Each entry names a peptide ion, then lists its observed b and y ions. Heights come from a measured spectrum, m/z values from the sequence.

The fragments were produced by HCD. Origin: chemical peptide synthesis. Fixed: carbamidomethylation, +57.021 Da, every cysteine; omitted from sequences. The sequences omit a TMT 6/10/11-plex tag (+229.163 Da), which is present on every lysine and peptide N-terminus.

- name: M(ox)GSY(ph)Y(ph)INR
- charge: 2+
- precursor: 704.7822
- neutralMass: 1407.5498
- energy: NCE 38
(175.119 1.00) y(1)
(289.162 0.45) y(2)
(377.206 0.20) b(1)
(402.246 0.09) y(3)
(434.227 0.05) b(2)
(488.172 0.03) y(6)++
(521.259 0.04) b(3)
(645.276 0.07) y(4)
(764.289 0.13) b(4)
(888.305 0.10) y(5)
(975.337 0.07) y(6)
(1007.318 0.09) b(5)
(1032.359 0.37) y(7)
(1234.445 0.04) b(7)
END

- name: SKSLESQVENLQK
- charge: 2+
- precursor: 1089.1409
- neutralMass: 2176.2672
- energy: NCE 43
(317.202 0.10) b(1)
(376.276 1.00) y(1)
(504.334 0.37) y(2)
(609.858 0.24) b(7)++
(617.418 0.16) y(3)
(659.393 0.06) b(8)++
(674.460 0.30) b(2)
(723.914 0.14) b(9)++
(731.461 0.21) y(4)
(761.492 0.27) b(3)
(860.504 0.10) y(5)
(874.576 0.19) b(4)
(959.572 0.04) y(6)
(1003.619 0.31) b(5)
(1090.651 0.11) b(6)
(1218.709 0.17) b(7)
(1446.820 0.04) b(9)
END

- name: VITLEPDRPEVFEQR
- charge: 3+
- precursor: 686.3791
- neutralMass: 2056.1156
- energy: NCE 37
(175.119 0.43) y(1)
(303.178 1.00) y(2)
(329.239 0.46) b(1)
(432.220 0.04) y(3)
(442.323 0.30) b(2)
(452.730 0.08) y(7)++
(530.780 0.67) y(8)++
(543.370 0.41) b(3)
(577.343 0.27) b(8)++
(579.289 0.11) y(4)
(588.294 0.01) y(9)++
(625.869 0.01) b(9)++
(636.820 0.87) y(10)++
(656.454 0.36) b(4)
(678.357 0.21) y(5)
(690.390 0.24) b(10)++
(701.341 0.04) y(11)++
(739.924 0.16) b(11)++
(757.884 0.06) y(12)++
(785.497 0.72) b(5)
(807.400 0.07) y(6)
(808.407 0.19) y(13)++
(813.459 0.21) b(12)++
(864.949 0.39) y(14)++
(877.980 0.51) b(13)++
(904.452 0.65) y(7)
(942.009 0.13) b(14)++
(997.577 0.16) b(7)
(1060.553 0.02) y(8)
(1272.633 0.01) y(10)
END

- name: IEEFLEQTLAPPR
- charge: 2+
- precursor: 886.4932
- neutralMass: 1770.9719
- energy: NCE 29
(175.119 0.06) y(1)
(343.254 0.50) b(1)
(369.224 1.00) y(3)
(440.262 0.23) y(4)
(472.297 0.41) b(2)
(553.346 0.06) y(5)
(601.339 0.40) b(3)
(654.393 0.05) y(6)
(748.408 0.20) b(4)
(782.452 0.36) y(7)
(861.492 0.28) b(5)
(911.495 0.22) y(8)
(990.535 0.35) b(6)
(1024.579 0.18) y(9)
(1118.593 0.14) b(7)
(1171.647 0.32) y(10)
(1219.641 0.11) b(8)
(1300.690 0.38) y(11)
(1332.725 0.21) b(9)
(1403.762 0.98) b(10)
(1429.732 0.61) y(12)
END

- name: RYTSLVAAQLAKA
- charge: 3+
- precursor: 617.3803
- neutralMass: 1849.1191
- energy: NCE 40
(369.211 0.12) b(4)++
(386.271 0.16) b(1)
(425.753 0.61) b(5)++
(447.313 0.67) y(2)
(475.287 0.72) b(6)++
(510.806 0.85) b(7)++
(518.350 1.00) y(3)
(546.324 0.28) b(8)++
(610.353 0.33) b(9)++
(631.434 0.69) y(4)
(737.414 0.12) b(4)
(759.493 0.23) y(5)
(830.530 0.20) y(6)
(850.498 0.30) b(5)
(901.567 0.12) y(7)
(949.567 0.15) b(6)
(1020.604 0.13) b(7)
(1091.641 0.19) b(8)
(1219.700 0.07) b(9)
END